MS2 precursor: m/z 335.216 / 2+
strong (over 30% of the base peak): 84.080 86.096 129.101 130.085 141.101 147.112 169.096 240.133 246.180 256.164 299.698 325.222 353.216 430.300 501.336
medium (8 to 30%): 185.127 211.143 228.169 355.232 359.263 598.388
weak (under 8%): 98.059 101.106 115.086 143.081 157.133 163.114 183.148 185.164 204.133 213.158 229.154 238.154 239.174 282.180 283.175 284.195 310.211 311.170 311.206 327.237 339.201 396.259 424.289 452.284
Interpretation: APAAIVK (prob. 99%)
PTMs: none | Theoretical neutral mass: 668.4221 Da | Share of listed intensity explained: 91% | Source protein: Peptidase families S8 and S53, subtilisin, kexin, sedolisin (Fjoh_1190, A5FKP7) | Species: Flavobacterium johnsoniae | Neutral mass: 668.417 Da | Order taken from the database: none
Explained peaks: y1 (147.112), y2 (246.180), y3 (359.263), y4 (430.300), y5 (501.336), y6 (598.388), y6(2+) (299.698), b2 (169.096), b3 (240.133), b4 (311.170), y1-H2O (129.101), y1-NH3 (130.085), y2-H2O (228.169), y2-NH3 (229.154), a2 (141.101), a4 (283.175), internal AA-CO (115.086), internal AA (143.081), internal AI-CO (157.133), internal AI (185.127), internal IV-CO (185.164), internal IV (213.158), internal AAI (256.164), internal AIV (284.195), internal PAAI (353.216), internal AAIV (355.232), internal PAAIV (452.284), imm K-NH3 (84.080), imm L/I (86.096), imm K (101.106)

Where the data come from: Source species: Flavobacterium johnsoniae UW101. Experimental condition: strain: UW101; material: soluble fraction; extract: SDS-PAGE gel bands, trypsin digest. enzyme=trypsin. Source instrument: Orbitrap Fusion Lumos.